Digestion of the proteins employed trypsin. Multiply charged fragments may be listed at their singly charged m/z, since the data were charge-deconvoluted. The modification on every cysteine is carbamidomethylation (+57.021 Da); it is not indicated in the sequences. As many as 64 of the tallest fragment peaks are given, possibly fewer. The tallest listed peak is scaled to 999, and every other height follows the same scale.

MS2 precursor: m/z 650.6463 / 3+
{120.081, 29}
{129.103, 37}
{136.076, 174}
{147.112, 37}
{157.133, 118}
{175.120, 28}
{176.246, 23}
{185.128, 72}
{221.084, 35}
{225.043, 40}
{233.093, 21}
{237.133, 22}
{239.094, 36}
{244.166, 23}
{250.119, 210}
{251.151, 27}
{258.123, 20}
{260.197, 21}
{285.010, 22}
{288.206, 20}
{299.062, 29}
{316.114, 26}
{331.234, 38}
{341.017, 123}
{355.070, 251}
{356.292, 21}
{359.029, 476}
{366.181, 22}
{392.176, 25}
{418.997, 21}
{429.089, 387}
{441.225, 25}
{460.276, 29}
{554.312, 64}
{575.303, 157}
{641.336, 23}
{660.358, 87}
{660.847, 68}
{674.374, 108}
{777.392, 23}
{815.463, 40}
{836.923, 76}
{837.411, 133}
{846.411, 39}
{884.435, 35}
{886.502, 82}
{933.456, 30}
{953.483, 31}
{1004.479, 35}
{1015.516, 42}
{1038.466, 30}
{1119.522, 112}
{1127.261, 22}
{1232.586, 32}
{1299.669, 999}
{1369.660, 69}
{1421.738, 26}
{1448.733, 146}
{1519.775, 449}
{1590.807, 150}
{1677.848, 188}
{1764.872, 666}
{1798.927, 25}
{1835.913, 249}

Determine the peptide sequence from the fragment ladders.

The precursor ion (m/z 650.6463, charge 3+) has a neutral mass of 1948.917 Da.

y series, C-terminal residue first, counted from water plus a proton (19.018):
y1 147.112: +128.094 = K
y2 260.197: +113.085 = L/I
y3 331.234: +71.037 = A
y4 460.276: +129.042 = E
y5 575.303: +115.027 = a gap consistent with D
y6 674.374: +99.071 = V
y8 846.411: +172.037 = perhaps D + G (order unknown)
y9 933.456: +87.045 = S
y10 1004.479: +71.023 = A
y11 1119.522: +115.043 = D
y12 1232.586: +113.064 = L/I
y13 1369.660: +137.074 = H
Last y -> MH+ (whole peptide): 580.26 = an unassigned stretch

From these steps alone: <580.26>HLDAS<172.037>V<115.027>EALK. L is written for L/I.

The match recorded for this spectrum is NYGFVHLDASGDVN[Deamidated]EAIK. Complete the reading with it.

Gap 580.26 -> NYGFV (580.265)
Gap 172.037 -> GD (172.048)
Gap 115.027 -> N[Deamidated] (115.027)
Whole peptide: calculated 1948.917 Da, measured 1948.917.

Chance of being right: 99%
Peak assignments: imm. F = 120.081, y_1-H2O = 129.103, imm. Y = 136.076, y_1 = 147.112, a_2 = 250.119, y_2 = 260.197, N[Deamidated]EA internal = 316.114, y_3 = 331.234, GFVH internal = 441.225, y_4 = 460.276, y_5 = 575.303, y_6 = 674.374, y_16 2+ = 836.923, y_8 = 846.411, y_9 = 933.456, y_10 = 1004.479, y_11 = 1119.522, y_12 = 1232.586, y_13 = 1369.660, y_17 = 1835.913